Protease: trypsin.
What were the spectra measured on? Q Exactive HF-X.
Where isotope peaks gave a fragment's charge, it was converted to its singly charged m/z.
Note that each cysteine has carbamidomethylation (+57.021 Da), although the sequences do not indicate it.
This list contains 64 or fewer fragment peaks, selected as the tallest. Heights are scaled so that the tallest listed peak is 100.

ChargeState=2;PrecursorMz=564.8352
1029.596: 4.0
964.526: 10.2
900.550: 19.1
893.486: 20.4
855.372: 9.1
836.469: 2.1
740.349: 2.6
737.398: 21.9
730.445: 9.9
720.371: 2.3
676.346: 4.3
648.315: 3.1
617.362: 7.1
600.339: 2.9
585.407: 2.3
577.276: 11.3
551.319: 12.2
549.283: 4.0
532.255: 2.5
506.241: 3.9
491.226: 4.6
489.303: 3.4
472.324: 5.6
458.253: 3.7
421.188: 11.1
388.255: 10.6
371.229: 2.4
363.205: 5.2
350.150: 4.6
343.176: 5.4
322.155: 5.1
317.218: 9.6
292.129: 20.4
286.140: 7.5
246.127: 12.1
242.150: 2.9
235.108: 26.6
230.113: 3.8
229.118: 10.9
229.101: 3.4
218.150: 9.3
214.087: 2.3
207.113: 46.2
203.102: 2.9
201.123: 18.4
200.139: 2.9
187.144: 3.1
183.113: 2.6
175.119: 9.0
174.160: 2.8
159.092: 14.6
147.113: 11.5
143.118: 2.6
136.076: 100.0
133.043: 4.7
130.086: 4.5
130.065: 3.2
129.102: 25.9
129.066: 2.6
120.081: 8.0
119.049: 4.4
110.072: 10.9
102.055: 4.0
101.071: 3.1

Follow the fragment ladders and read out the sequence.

The precursor sits at m/z 564.8352 with charge 2+, so the neutral mass is 1127.656 Da.

The y series is read from the C-terminus and starts from water plus a proton (19.018):
y1 147.113: +128.095 = K
y? 489.303: +342.190 = a mass that would fit R + W
y? 617.362: +128.059 = Q
y? 730.445: +113.083 = L/I
y? 900.550: +170.105 = a mass that would fit A + V, or G + L/I
y? 1029.596: +129.046 = E
From the last y ion to the whole peptide (MH+): 99.07 = V

b ladder from the N-terminus, baseline proton = 1.007:
b2 229.118: +228.111 = a mass that would fit D + L/I, or E + V, or M + P
b3 286.140: +57.022 = G

Joining the ladders at b 286.140 and y 730.445: 113.09 = L/I

The steps fix VEGLLQ<342.190>K, where a mass stands for residues that they leave open. I and L are not distinguished.

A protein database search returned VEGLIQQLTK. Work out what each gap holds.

342.190 Da is QLT, whose residues add up to 342.190.
The whole peptide comes to 1127.655 Da, against 1127.656 measured.

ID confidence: 0.99
Peak annotations:
ion	m/z
immonium Q	101.071
immonium E	102.055
y(1)-H2O	129.102
y(1)-NH3	130.086
y(1)	147.113
a(2)	201.123
b(2)	229.118
b(3)	286.140
y(4)	489.303
y(5)-NH3	600.339
y(5)	617.362
y(6)	730.445
y(8)	900.550
y(9)	1029.596